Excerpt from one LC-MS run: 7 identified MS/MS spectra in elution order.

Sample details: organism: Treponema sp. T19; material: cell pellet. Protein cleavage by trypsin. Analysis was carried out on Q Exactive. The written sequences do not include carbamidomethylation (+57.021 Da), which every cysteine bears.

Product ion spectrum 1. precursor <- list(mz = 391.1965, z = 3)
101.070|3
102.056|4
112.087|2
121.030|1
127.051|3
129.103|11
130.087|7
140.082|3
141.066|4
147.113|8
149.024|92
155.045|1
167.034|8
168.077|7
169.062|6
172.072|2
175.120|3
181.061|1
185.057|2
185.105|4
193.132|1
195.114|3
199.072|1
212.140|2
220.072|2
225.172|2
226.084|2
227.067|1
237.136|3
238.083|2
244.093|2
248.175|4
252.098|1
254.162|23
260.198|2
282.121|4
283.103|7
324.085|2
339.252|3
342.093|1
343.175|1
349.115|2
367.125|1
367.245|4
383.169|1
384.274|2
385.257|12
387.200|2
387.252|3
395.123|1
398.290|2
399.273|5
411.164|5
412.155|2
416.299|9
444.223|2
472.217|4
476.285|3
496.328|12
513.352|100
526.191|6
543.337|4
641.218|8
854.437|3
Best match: QGNEDDPRIK
Match confidence: 0.90
Theoretical neutral mass: 1170.5629 Da
Explained intensity: 56%
Labelled peaks:
101.070|3 (a1)
102.056|4 (E immonium)
112.087|2 (R-NH3 immonium)
121.030|1 (n/a)
127.051|3 (n/a)
129.103|11 (y1-H2O)
130.087|7 (y1-NH3)
140.082|3 (n/a)
141.066|4 (n/a)
147.113|8 (y1)
149.024|92 (n/a)
155.045|1 (n/a)
167.034|8 (n/a)
168.077|7 (b2-H2O)
169.062|6 (b2-NH3)
172.072|2 (int. GN)
175.120|3 (n/a)
181.061|1 (n/a)
185.057|2 (n/a)
185.105|4 (n/a)
193.132|1 (n/a)
195.114|3 (n/a)
199.072|1 (n/a)
212.140|2 (n/a)
220.072|2 (n/a)
225.172|2 (n/a)
226.084|2 (int. NE-H2O)
227.067|1 (n/a)
237.136|3 (n/a)
238.083|2 (n/a)
244.093|2 (int. NE)
248.175|4 (n/a)
252.098|1 (n/a)
254.162|23 (int. PR)
260.198|2 (y2)
282.121|4 (b3-H2O)
283.103|7 (b3-NH3)
324.085|2 (n/a)
339.252|3 (n/a)
342.093|1 (n/a)
343.175|1 (n/a)
349.115|2 (n/a)
367.125|1 (n/a)
367.245|4 (int. PRI)
383.169|1 (n/a)
384.274|2 (n/a)
385.257|12 (n/a)
387.200|2 (n/a)
387.252|3 (n/a)
395.123|1 (n/a)
398.290|2 (y3-H2O)
399.273|5 (y3-NH3)
411.164|5 (b4-H2O)
412.155|2 (n/a)
416.299|9 (y3)
444.223|2 (n/a)
472.217|4 (n/a)
476.285|3 (n/a)
496.328|12 (y4-NH3)
513.352|100 (y4)
526.191|6 (b5-H2O)
543.337|4 (n/a)
641.218|8 (b6-H2O)
854.437|3 (y7-H2O)

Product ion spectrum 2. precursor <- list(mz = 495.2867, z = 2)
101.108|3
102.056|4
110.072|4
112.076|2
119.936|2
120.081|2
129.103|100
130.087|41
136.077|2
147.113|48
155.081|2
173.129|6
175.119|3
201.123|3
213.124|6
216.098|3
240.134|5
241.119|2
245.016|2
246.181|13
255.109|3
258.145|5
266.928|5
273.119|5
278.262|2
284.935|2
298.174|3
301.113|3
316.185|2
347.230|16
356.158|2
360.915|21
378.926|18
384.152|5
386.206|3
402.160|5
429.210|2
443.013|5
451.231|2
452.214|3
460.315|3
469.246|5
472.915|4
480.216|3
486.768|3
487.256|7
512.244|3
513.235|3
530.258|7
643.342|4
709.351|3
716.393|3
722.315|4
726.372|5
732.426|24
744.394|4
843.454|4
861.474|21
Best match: KEGNTLTVK
Match confidence: 0.99
Theoretical neutral mass: 988.5553 Da
Explained intensity: 74%
Labelled peaks:
101.108|3 (a1)
102.056|4 (E immonium)
110.072|4 (n/a)
112.076|2 (n/a)
119.936|2 (n/a)
120.081|2 (n/a)
129.103|100 (y1-H2O)
130.087|41 (y1-NH3)
136.077|2 (n/a)
147.113|48 (y1)
155.081|2 (n/a)
173.129|6 (int. TV-CO)
175.119|3 (n/a)
201.123|3 (int. TV)
213.124|6 (n/a)
216.098|3 (int. NT)
240.134|5 (b2-H2O)
241.119|2 (b2-NH3)
245.016|2 (n/a)
246.181|13 (y2)
255.109|3 (int. GNT-H2O)
258.145|5 (b2)
266.928|5 (n/a)
273.119|5 (int. GNT)
278.262|2 (n/a)
284.935|2 (n/a)
298.174|3 (int. TLT-H2O)
301.113|3 (int. EGN)
316.185|2 (int. TLT)
347.230|16 (y3)
356.158|2 (n/a)
360.915|21 (n/a)
378.926|18 (n/a)
384.152|5 (n/a)
386.206|3 (int. GNTL)
402.160|5 (int. EGNT)
429.210|2 (b4)
443.013|5 (n/a)
451.231|2 (n/a)
452.214|3 (n/a)
460.315|3 (y4)
469.246|5 (n/a)
472.915|4 (n/a)
480.216|3 (n/a)
486.768|3 (parent-NH3 2+)
487.256|7 (n/a)
512.244|3 (b5-H2O)
513.235|3 (b5-NH3)
530.258|7 (b5)
643.342|4 (b6)
709.351|3 (n/a)
716.393|3 (a7)
722.315|4 (n/a)
726.372|5 (n/a)
732.426|24 (y7)
744.394|4 (b7)
843.454|4 (b8)
861.474|21 (y8)

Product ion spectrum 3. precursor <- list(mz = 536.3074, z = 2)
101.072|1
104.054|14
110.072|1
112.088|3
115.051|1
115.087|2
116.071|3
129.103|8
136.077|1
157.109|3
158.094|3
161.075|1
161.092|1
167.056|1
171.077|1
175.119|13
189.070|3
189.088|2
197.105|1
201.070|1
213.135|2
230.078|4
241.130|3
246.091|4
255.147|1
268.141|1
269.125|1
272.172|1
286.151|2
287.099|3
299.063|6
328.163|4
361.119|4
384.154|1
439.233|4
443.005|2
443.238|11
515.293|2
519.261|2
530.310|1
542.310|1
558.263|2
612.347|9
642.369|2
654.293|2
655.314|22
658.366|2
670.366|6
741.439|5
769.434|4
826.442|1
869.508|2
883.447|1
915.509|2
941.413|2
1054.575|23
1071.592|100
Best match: RGSIQAGVQR
Match confidence: 0.90
Theoretical neutral mass: 1070.5945 Da
Explained intensity: 16%
Labelled peaks:
101.072|1 (Q immonium)
104.054|14 (n/a)
110.072|1 (n/a)
112.088|3 (R-NH3 immonium)
115.051|1 (n/a)
115.087|2 (n/a)
116.071|3 (n/a)
129.103|8 (n/a)
136.077|1 (n/a)
157.109|3 (y1-H2O)
158.094|3 (y1-NH3)
161.075|1 (n/a)
161.092|1 (n/a)
167.056|1 (n/a)
171.077|1 (n/a)
175.119|13 (y1)
189.070|3 (n/a)
189.088|2 (n/a)
197.105|1 (b2-NH3)
201.070|1 (n/a)
213.135|2 (n/a)
230.078|4 (n/a)
241.130|3 (n/a)
246.091|4 (n/a)
255.147|1 (n/a)
268.141|1 (n/a)
269.125|1 (n/a)
272.172|1 (n/a)
286.151|2 (y2-NH3)
287.099|3 (n/a)
299.063|6 (n/a)
328.163|4 (n/a)
361.119|4 (n/a)
384.154|1 (n/a)
439.233|4 (n/a)
443.005|2 (n/a)
443.238|11 (n/a)
515.293|2 (n/a)
519.261|2 (n/a)
530.310|1 (y5)
542.310|1 (b5)
558.263|2 (n/a)
612.347|9 (n/a)
642.369|2 (a7)
654.293|2 (n/a)
655.314|22 (n/a)
658.366|2 (y6)
670.366|6 (b7)
741.439|5 (a8)
769.434|4 (b8)
826.442|1 (n/a)
869.508|2 (n/a)
883.447|1 (n/a)
915.509|2 (y9)
941.413|2 (n/a)
1054.575|23 (n/a)
1071.592|100 (n/a)
Likely co-fragmented peptide: MNDVPPKDR (2+), giving b2 246.091, b3 361.119, y4 515.293, y5 612.347, b6 654.293, y7 826.442

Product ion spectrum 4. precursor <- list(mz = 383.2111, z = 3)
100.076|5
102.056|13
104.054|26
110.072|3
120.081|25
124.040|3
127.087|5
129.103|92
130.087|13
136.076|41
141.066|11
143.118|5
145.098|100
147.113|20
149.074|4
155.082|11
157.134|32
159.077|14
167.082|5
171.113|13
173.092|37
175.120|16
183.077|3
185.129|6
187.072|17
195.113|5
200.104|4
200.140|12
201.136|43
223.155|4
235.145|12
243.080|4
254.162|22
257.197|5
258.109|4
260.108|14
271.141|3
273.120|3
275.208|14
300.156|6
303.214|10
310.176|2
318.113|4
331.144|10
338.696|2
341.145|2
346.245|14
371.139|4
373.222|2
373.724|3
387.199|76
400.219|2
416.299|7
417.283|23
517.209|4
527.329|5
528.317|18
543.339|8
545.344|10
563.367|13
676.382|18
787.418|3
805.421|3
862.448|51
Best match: TAIGEMQAAKK
Match confidence: 0.99
Theoretical neutral mass: 1146.6067 Da
Explained intensity: 51%
Labelled peaks:
100.076|5 (n/a)
102.056|13 (E immonium)
104.054|26 (M immonium)
110.072|3 (n/a)
120.081|25 (n/a)
124.040|3 (n/a)
127.087|5 (n/a)
129.103|92 (y1-H2O)
130.087|13 (y1-NH3)
136.076|41 (n/a)
141.066|11 (n/a)
143.118|5 (n/a)
145.098|100 (a2)
147.113|20 (y1)
149.074|4 (n/a)
155.082|11 (b2-H2O)
157.134|32 (n/a)
159.077|14 (n/a)
167.082|5 (n/a)
171.113|13 (n/a)
173.092|37 (b2)
175.120|16 (n/a)
183.077|3 (n/a)
185.129|6 (n/a)
187.072|17 (n/a)
195.113|5 (n/a)
200.104|4 (n/a)
200.140|12 (n/a)
201.136|43 (n/a)
223.155|4 (n/a)
235.145|12 (n/a)
243.080|4 (n/a)
254.162|22 (n/a)
257.197|5 (y2-H2O)
258.109|4 (n/a)
260.108|14 (n/a)
271.141|3 (int. QAA)
273.120|3 (n/a)
275.208|14 (y2)
300.156|6 (int. IGE)
303.214|10 (n/a)
310.176|2 (n/a)
318.113|4 (int. GEM)
331.144|10 (int. MQA)
338.696|2 (y6 2+)
341.145|2 (n/a)
346.245|14 (y3)
371.139|4 (n/a)
373.222|2 (n/a)
373.724|3 (n/a)
387.199|76 (n/a)
400.219|2 (n/a)
416.299|7 (n/a)
417.283|23 (y4)
517.209|4 (n/a)
527.329|5 (n/a)
528.317|18 (y5-NH3)
543.339|8 (n/a)
545.344|10 (y5)
563.367|13 (n/a)
676.382|18 (y6)
787.418|3 (y7-H2O)
805.421|3 (y7)
862.448|51 (y8)

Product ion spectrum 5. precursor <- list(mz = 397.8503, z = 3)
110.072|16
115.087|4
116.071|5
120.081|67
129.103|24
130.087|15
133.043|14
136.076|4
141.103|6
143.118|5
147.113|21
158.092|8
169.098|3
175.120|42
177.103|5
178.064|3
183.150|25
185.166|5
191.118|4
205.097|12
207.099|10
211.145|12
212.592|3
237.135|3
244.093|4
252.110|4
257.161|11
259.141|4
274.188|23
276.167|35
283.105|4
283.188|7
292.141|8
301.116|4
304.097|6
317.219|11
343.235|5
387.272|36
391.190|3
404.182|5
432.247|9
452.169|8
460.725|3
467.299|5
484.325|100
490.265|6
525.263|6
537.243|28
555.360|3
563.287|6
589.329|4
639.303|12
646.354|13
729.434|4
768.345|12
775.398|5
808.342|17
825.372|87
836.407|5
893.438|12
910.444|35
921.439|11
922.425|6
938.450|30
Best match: M[Oxidation]AHCIMDGLK
Match confidence: 0.85
Theoretical neutral mass: 1190.5246 Da
Explained intensity: 15%
Labelled peaks:
110.072|16 (H immonium)
115.087|4 (n/a)
116.071|5 (n/a)
120.081|67 (n/a)
129.103|24 (y1-H2O)
130.087|15 (y1-NH3)
133.043|14 (C(cam) immonium)
136.076|4 (n/a)
141.103|6 (n/a)
143.118|5 (n/a)
147.113|21 (y1)
158.092|8 (n/a)
169.098|3 (n/a)
175.120|42 (n/a)
177.103|5 (n/a)
178.064|3 (n/a)
183.150|25 (n/a)
185.166|5 (n/a)
191.118|4 (n/a)
205.097|12 (n/a)
207.099|10 (n/a)
211.145|12 (n/a)
212.592|3 (n/a)
237.135|3 (n/a)
244.093|4 (n/a)
252.110|4 (n/a)
257.161|11 (n/a)
259.141|4 (n/a)
274.188|23 (n/a)
276.167|35 (n/a)
283.105|4 (n/a)
283.188|7 (n/a)
292.141|8 (b3-CH4SO)
301.116|4 (n/a)
304.097|6 (n/a)
317.219|11 (y3)
343.235|5 (n/a)
387.272|36 (n/a)
391.190|3 (n/a)
404.182|5 (n/a)
432.247|9 (y4)
452.169|8 (b4-CH4SO)
460.725|3 (n/a)
467.299|5 (n/a)
484.325|100 (n/a)
490.265|6 (n/a)
525.263|6 (n/a)
537.243|28 (n/a)
555.360|3 (n/a)
563.287|6 (y5)
589.329|4 (n/a)
639.303|12 (n/a)
646.354|13 (n/a)
729.434|4 (n/a)
768.345|12 (n/a)
775.398|5 (n/a)
808.342|17 (n/a)
825.372|87 (n/a)
836.407|5 (y7)
893.438|12 (n/a)
910.444|35 (n/a)
921.439|11 (n/a)
922.425|6 (n/a)
938.450|30 (n/a)

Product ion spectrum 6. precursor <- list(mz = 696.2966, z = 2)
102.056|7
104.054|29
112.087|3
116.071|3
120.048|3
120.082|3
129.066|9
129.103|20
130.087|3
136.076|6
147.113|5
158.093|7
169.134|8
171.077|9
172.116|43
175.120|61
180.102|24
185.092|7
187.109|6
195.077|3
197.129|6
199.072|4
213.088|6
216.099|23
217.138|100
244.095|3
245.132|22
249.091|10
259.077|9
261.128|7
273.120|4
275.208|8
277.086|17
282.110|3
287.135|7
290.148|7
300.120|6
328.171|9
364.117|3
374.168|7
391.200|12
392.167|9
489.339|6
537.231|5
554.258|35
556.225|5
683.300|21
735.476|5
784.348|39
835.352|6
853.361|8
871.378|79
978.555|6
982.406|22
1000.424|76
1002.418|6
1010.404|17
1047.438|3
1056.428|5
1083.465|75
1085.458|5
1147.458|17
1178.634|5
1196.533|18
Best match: MLM[Oxidation]ESTEYTDR
Match confidence: 0.99
Theoretical neutral mass: 1390.5745 Da
Explained intensity: 68%
Labelled peaks:
102.056|7 (E immonium)
104.054|29 (M immonium)
112.087|3 (R-NH3 immonium)
116.071|3 (n/a)
120.048|3 (n/a)
120.082|3 (n/a)
129.066|9 (n/a)
129.103|20 (n/a)
130.087|3 (n/a)
136.076|6 (Y immonium)
147.113|5 (n/a)
158.093|7 (y1-NH3)
169.134|8 (n/a)
171.077|9 (n/a)
172.116|43 (n/a)
175.120|61 (y1)
180.102|24 (n/a)
185.092|7 (n/a)
187.109|6 (n/a)
195.077|3 (n/a)
197.129|6 (n/a)
199.072|4 (n/a)
213.088|6 (n/a)
216.099|23 (n/a)
217.138|100 (a2)
244.095|3 (n/a)
245.132|22 (b2)
249.091|10 (int. M[Oxidation]E-CO)
259.077|9 (int. M[Oxidation]E-H2O)
261.128|7 (int. LM[Oxidation])
273.120|4 (y2-NH3)
275.208|8 (n/a)
277.086|17 (int. M[Oxidation]E)
282.110|3 (n/a)
287.135|7 (n/a)
290.148|7 (y2)
300.120|6 (n/a)
328.171|9 (b3-CH4SO)
364.117|3 (int. M[Oxidation]ES)
374.168|7 (y3-NH3)
391.200|12 (n/a)
392.167|9 (b3)
489.339|6 (n/a)
537.231|5 (y4-NH3)
554.258|35 (y4)
556.225|5 (n/a)
683.300|21 (y5)
735.476|5 (n/a)
784.348|39 (y6)
835.352|6 (n/a)
853.361|8 (n/a)
871.378|79 (y7)
978.555|6 (n/a)
982.406|22 (y8-H2O)
1000.424|76 (y8)
1002.418|6 (n/a)
1010.404|17 (n/a)
1047.438|3 (n/a)
1056.428|5 (n/a)
1083.465|75 (y9-CH4SO)
1085.458|5 (n/a)
1147.458|17 (y9)
1178.634|5 (n/a)
1196.533|18 (n/a)

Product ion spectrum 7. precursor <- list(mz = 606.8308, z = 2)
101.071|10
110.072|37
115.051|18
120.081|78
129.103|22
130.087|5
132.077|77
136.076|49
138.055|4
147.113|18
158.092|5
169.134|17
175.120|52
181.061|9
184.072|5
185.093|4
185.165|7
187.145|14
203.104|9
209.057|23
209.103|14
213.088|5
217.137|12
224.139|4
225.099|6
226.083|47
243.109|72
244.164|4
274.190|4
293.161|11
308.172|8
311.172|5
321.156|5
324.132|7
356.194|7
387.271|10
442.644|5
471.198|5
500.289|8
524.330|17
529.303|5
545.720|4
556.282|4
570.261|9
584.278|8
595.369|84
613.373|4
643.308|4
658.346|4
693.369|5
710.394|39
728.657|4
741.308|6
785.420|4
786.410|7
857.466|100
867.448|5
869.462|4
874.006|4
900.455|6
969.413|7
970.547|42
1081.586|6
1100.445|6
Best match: NQIFDAHVIR
Match confidence: 0.99
Theoretical neutral mass: 1211.6411 Da
Explained intensity: 59%
Labelled peaks:
101.071|10 (Q immonium)
110.072|37 (H immonium)
115.051|18 (n/a)
120.081|78 (F immonium)
129.103|22 (n/a)
130.087|5 (n/a)
132.077|77 (n/a)
136.076|49 (n/a)
138.055|4 (n/a)
147.113|18 (n/a)
158.092|5 (y1-NH3)
169.134|17 (n/a)
175.120|52 (y1)
181.061|9 (n/a)
184.072|5 (n/a)
185.093|4 (n/a)
185.165|7 (n/a)
187.145|14 (n/a)
203.104|9 (n/a)
209.057|23 (n/a)
209.103|14 (int. AH)
213.088|5 (n/a)
217.137|12 (n/a)
224.139|4 (n/a)
225.099|6 (b2-H2O)
226.083|47 (b2-NH3)
243.109|72 (b2)
244.164|4 (n/a)
274.190|4 (n/a)
293.161|11 (n/a)
308.172|8 (int. AHV)
311.172|5 (n/a)
321.156|5 (n/a)
324.132|7 (int. DAH)
356.194|7 (b3)
387.271|10 (y3)
442.644|5 (n/a)
471.198|5 (int. FDAH)
500.289|8 (n/a)
524.330|17 (y4)
529.303|5 (n/a)
545.720|4 (n/a)
556.282|4 (n/a)
570.261|9 (n/a)
584.278|8 (n/a)
595.369|84 (y5)
613.373|4 (n/a)
643.308|4 (n/a)
658.346|4 (n/a)
693.369|5 (y6-NH3)
710.394|39 (y6)
728.657|4 (n/a)
741.308|6 (n/a)
785.420|4 (n/a)
786.410|7 (n/a)
857.466|100 (y7)
867.448|5 (n/a)
869.462|4 (n/a)
874.006|4 (n/a)
900.455|6 (n/a)
969.413|7 (n/a)
970.547|42 (y8)
1081.586|6 (y9-NH3)
1100.445|6 (n/a)